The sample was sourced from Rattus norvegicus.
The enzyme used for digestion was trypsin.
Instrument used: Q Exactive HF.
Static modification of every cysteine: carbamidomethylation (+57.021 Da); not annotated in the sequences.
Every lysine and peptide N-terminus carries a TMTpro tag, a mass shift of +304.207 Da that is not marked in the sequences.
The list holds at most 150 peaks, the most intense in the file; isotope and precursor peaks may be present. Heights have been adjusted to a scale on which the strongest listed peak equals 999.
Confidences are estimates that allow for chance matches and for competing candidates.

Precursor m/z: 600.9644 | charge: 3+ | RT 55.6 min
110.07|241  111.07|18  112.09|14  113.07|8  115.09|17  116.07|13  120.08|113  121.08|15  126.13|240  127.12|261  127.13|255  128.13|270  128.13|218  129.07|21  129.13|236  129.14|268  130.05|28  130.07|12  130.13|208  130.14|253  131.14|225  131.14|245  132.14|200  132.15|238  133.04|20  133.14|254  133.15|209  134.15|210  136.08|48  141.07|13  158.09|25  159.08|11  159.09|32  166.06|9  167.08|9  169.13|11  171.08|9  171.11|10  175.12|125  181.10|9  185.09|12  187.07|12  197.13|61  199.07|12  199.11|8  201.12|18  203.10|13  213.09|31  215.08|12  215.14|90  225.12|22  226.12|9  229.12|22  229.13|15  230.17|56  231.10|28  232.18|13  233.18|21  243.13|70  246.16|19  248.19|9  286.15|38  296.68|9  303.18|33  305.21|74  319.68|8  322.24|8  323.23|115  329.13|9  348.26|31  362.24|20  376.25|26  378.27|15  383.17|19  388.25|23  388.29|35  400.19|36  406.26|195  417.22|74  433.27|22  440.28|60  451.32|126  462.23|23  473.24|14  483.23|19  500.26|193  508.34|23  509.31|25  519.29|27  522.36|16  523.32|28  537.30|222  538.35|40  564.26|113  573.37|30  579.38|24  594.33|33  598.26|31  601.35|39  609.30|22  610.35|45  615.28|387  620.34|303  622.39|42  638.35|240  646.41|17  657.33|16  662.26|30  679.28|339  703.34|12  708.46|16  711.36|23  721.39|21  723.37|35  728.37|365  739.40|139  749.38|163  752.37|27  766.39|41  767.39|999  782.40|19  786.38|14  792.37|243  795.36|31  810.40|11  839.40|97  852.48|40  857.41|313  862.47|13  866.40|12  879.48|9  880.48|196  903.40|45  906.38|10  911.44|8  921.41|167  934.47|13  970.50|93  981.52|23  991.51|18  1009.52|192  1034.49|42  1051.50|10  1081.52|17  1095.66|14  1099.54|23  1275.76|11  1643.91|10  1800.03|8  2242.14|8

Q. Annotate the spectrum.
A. 175.12 y1+ +R, 303.18 y2+ +Q, 417.22 y3+ +N, 564.26 y4+ +M(+15.99), 679.28 y5+ +D, 792.37 y6+ +I, 921.41 y7+ +E, 1034.49 y8+ +L, 406.26 b1+ +T, 537.30 b2+ +M, 638.35 b3+ +T, 767.39 b4+ +E, 880.48 b5+ +L, 1009.52 b6+ +E, 158.09 y1-NH3+, 286.15 y2-NH3+, 400.19 y3-NH3+, 500.26 y4-CH4SO+, 615.28 y5-CH4SO+, 662.26 y5-NH3+, 728.37 y6-CH4SO+, 857.41 y7-CH4SO+, 903.40 y7-H2O+, 970.50 y8-CH4SO+, 1099.54 y9-CH4SO+, 519.29 b2-H2O+, 620.34 b3-H2O+, 749.38 b4-H2O+, 862.47 b5-H2O+, 991.51 b6-H2O+, 378.27 a1+, 509.31 a2+, 610.35 a3+, 739.40 a4+, 852.48 a5+, 981.52 a6+, 201.12 int ID-CO, 203.10 int TE-CO, 213.09 int TE-H2O, 215.14 int EL-CO, 225.12 int EL-H2O, 229.12 int ID, 231.10 int TE, 243.13 int EL, 112.09 imm R-NH3, 305.21 tag ion, 126.13 reporter, 127.12 reporter, 127.13 reporter, 128.13 reporter, 128.13 reporter, 129.13 reporter, 129.14 reporter, 130.13 reporter, 130.14 reporter, 131.14 reporter, 131.14 reporter, 132.14 reporter, 132.15 reporter, 133.14 reporter, 133.15 reporter, 134.15 reporter

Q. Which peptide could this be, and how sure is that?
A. TMTELEIDM(+15.99)NQR
Confidence: 0.99

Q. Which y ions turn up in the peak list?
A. y1, y2, y3, y4, y5, y6, y7 and y8.

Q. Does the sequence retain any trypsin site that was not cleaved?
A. It has none.

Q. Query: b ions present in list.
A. b1, b2, b3, b4, b5 and b6.

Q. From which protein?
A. Ubiquitin carboxyl-terminal hydrolase (Usp5, A6ILL7), residues 292 to 303.